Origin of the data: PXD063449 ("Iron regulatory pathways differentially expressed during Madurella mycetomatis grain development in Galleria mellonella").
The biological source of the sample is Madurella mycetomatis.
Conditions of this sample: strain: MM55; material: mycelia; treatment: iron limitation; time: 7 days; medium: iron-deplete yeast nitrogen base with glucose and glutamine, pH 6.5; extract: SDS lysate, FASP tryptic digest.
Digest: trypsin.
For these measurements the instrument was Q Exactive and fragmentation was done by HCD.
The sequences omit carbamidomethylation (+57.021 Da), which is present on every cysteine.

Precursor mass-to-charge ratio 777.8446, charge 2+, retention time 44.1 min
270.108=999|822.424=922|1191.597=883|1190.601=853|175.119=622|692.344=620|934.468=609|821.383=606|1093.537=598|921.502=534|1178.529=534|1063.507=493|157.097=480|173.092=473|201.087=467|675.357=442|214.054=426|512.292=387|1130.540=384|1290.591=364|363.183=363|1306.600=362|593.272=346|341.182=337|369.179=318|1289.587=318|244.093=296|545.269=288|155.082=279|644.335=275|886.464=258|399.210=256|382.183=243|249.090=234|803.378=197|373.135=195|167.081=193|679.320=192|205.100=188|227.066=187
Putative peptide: TM[Oxidation]QDELEVTEGMR (prob. 99%)
Modifications: oxidation on M2
Formula: C61H103N17O26S2
Monoisotopic mass: 1553.6702 Da
Error: +2.9 ppm
Intensity explained: 34%
Protein's organism: Madurella mycetomatis
Order taken from the database: T1-M2, T9-E10, G11-M12
Labelled peaks: 175.119 = y1; 363.183 = y3; 593.272 = y5; 692.344 = y6; 821.383 = y7; 934.468 = y8; 1063.507 = y9; 1178.529 = y10; 1306.600 = y11; 249.090 = b2; 803.378 = y7-H2O; 1289.587 = y11-NH3; 373.135 = int(QDE); 1290.591 = y11-NH3 13C